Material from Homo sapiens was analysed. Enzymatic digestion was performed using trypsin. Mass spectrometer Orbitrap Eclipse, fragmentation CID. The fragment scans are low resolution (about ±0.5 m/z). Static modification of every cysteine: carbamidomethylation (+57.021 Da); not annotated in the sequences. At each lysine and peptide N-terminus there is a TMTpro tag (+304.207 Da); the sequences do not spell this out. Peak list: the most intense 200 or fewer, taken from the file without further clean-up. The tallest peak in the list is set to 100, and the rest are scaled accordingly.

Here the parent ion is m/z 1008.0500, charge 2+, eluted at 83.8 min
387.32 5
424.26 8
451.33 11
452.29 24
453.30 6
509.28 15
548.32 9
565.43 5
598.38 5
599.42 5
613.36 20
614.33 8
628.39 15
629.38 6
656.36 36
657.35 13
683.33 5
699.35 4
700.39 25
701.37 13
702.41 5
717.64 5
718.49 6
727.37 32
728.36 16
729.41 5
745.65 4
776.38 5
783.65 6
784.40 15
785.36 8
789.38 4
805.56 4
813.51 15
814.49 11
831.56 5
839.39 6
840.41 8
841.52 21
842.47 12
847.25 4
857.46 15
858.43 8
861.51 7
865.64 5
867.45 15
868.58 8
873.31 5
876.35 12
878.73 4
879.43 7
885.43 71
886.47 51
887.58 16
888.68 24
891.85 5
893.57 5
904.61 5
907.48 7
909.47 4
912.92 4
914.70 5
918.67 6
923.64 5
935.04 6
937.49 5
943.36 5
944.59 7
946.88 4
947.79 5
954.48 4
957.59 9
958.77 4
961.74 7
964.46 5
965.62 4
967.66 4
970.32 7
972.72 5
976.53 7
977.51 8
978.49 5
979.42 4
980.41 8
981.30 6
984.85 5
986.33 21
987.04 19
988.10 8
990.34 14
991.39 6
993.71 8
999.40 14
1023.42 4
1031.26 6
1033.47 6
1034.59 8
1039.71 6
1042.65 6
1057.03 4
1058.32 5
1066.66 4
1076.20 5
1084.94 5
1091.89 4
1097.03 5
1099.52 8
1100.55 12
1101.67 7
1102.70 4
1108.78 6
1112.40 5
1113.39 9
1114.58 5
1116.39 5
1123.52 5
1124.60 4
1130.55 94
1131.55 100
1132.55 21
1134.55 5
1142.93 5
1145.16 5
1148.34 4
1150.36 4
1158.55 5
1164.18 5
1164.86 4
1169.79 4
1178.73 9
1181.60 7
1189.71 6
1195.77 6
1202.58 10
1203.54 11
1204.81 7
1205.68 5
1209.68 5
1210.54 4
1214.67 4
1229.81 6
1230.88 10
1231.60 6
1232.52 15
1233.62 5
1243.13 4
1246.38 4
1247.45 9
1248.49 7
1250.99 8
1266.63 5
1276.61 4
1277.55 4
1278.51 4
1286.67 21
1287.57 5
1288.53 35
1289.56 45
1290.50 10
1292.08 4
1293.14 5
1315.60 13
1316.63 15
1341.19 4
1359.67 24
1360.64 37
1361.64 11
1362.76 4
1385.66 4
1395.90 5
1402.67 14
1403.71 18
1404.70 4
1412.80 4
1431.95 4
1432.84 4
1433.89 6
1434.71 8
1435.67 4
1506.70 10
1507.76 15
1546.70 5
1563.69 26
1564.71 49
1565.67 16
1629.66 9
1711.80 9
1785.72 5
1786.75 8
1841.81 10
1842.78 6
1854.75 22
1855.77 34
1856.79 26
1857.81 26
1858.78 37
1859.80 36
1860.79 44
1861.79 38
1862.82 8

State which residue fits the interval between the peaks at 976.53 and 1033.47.
The spacing comes out at 56.94. That corresponds to glycine (G), residue mass 57.02.

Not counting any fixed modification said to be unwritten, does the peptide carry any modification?
No modifications to list.

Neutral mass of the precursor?
2014.085 Da, which is the difference m/z − 1.00728 multiplied by 2.

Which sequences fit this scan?
FGFAGTPGYLSPEVLR
Confidence: very high

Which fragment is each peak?
y3 387.32
y5 613.36
y6 700.39
y7 813.51
y8 976.53
y9 1033.47
y10 1130.55
y11 1231.60
y12 1288.53
y13 1359.67
y14 1506.70
y15 1563.69
b1 452.29
b2 509.28
b3 656.36
b4 727.37
b5 784.40
b6 885.43
b9 1202.58
b10 1315.60
b11 1402.67
y6-NH3 683.33
y15-NH3 1546.70
b6-H2O 867.45
b7-H2O 964.46
a1 424.26
a3 628.39
a4 699.35
a6 857.46
a7 954.48
b1 13C 453.30
y5 13C 614.33
b3 13C 657.35
y6 13C 701.37
b4 13C 728.36
b5 13C 785.36
b6-H2O 13C 868.58
b6 13C 886.47

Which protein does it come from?
Calcium/calmodulin-dependent protein kinase type II subunit beta (CAMK2B, Q13554), residues 172 to 187 (shared; other genes: 3).